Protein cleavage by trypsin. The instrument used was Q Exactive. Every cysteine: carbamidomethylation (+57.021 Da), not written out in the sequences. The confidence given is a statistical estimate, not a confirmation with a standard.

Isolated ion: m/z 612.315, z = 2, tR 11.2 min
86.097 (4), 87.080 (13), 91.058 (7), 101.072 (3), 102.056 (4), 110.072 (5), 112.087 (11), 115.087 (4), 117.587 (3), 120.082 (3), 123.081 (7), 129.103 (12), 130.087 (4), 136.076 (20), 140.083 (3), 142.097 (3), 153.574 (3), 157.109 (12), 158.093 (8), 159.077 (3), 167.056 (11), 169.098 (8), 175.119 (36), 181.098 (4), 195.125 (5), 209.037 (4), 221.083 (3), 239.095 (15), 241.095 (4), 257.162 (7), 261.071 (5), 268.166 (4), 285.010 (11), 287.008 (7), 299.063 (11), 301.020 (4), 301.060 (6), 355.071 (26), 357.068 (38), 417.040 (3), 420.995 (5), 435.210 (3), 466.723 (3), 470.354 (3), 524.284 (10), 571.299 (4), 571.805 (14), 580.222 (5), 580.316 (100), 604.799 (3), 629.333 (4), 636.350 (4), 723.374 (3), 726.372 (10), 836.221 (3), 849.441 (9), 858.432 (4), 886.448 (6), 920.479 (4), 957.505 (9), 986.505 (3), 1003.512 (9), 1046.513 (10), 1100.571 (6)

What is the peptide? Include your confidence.
#1 RM[Oxidation]APVESYVR | confident

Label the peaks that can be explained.
Imm-E: 102.056
Imm-R-NH3: 112.087
Imm-Y: 136.076
y1-H2O: 157.109
y1-NH3: 158.093
y1: 175.119
y2-NH3: 257.162
y4: 524.284
b5: 571.299
prec-CH4SO^2+: 580.316
b7-CH4SO: 723.374
y7: 849.441
y8: 920.479
y9-CH4SO: 1003.512